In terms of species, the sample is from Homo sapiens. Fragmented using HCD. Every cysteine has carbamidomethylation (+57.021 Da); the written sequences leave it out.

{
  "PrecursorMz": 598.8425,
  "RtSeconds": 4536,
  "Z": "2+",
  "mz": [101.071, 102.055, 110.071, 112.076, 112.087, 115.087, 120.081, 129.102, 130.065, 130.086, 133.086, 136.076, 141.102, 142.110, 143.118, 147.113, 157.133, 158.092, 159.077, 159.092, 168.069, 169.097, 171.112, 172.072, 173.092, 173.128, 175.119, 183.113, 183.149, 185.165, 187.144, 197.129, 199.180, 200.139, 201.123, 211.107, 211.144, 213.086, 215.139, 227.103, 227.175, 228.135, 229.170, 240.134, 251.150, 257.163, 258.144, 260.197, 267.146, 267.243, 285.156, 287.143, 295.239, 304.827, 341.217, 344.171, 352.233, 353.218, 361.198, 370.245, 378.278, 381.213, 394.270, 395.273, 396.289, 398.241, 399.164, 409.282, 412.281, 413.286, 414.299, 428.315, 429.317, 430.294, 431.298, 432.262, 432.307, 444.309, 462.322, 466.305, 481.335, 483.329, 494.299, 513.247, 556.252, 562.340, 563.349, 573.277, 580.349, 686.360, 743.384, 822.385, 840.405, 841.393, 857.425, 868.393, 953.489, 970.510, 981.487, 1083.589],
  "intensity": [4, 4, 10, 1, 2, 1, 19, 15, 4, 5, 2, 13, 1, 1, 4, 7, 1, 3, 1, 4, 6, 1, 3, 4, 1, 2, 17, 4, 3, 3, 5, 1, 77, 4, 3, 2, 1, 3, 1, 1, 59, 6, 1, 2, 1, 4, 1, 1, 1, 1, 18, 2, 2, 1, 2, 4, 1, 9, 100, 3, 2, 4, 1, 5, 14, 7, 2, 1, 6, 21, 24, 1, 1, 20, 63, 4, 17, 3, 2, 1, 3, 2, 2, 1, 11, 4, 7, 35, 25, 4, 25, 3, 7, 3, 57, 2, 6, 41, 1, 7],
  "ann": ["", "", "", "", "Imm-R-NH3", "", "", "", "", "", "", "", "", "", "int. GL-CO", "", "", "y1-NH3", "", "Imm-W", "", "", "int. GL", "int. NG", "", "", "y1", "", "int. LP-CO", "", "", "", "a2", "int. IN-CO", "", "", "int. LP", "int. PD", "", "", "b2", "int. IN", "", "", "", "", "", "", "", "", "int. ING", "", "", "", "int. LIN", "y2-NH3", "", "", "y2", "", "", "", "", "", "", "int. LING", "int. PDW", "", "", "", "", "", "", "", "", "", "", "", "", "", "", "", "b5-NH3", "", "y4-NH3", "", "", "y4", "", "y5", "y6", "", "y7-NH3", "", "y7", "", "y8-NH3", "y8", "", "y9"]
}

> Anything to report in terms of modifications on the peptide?
No, none to report.

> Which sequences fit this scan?
  ILINGLPDWR | confident

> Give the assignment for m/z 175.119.
m/z 175.119 is labelled y1, which refers to the last residue (R), charge 1+.

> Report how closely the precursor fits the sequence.
Compared with the calculated m/z (598.8429), the error amounts to -0.7 ppm.